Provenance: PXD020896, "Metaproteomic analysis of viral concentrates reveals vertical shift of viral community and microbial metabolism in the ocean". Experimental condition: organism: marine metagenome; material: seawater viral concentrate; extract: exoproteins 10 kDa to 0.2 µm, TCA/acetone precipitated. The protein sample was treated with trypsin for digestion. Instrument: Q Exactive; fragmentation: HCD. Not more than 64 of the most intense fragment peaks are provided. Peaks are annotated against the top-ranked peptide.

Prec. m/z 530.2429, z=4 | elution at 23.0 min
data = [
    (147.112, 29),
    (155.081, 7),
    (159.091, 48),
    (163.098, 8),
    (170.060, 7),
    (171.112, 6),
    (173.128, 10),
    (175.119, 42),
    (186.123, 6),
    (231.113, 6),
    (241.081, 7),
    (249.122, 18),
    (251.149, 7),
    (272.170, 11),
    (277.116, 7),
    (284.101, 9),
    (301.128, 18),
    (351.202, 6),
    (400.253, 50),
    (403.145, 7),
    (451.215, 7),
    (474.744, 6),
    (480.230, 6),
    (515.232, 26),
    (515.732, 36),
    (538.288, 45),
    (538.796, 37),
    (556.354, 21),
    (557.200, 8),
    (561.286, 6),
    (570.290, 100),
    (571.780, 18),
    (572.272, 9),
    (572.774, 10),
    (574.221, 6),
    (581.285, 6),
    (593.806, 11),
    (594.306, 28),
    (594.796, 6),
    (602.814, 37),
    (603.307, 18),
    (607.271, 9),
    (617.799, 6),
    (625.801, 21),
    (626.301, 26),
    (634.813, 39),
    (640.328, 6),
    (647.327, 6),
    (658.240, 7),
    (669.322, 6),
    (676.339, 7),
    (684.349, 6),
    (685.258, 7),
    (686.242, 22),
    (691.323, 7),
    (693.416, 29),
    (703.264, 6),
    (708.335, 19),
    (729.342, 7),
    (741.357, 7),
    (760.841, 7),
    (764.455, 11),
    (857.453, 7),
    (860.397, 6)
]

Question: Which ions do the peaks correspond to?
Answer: 147.11 is y1, 155.08 is internal PG, 159.09 is immonium W, 186.12 is y5^3, 249.12 is internal EF-CO, 277.12 is internal EF, 284.10 is b2-NH3, 301.13 is b2, 400.25 is y4, 403.15 is internal SGEE, 538.29 is y11-CH4SO^2, 556.35 is y5, 557.20 is b5-NH3, 570.29 is y11^2, 574.22 is b5, 602.81 is y12-CH4SO^2, 625.80 is y12-H2O^2, 626.30 is y12-NH3^2, 634.81 is y12^2, 676.34 is y13-CH4SO^2, 685.26 is b6-H2O, 686.24 is b6-NH3, 693.42 is y6, 703.26 is b6, 708.34 is y13^2, 764.46 is y7

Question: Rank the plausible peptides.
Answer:
1. WNSGEEFEGGNM[Oxidation]AHRPGVK | 99%

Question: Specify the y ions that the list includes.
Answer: y1, y4, y5, y6, y7, y11, y12 and y13.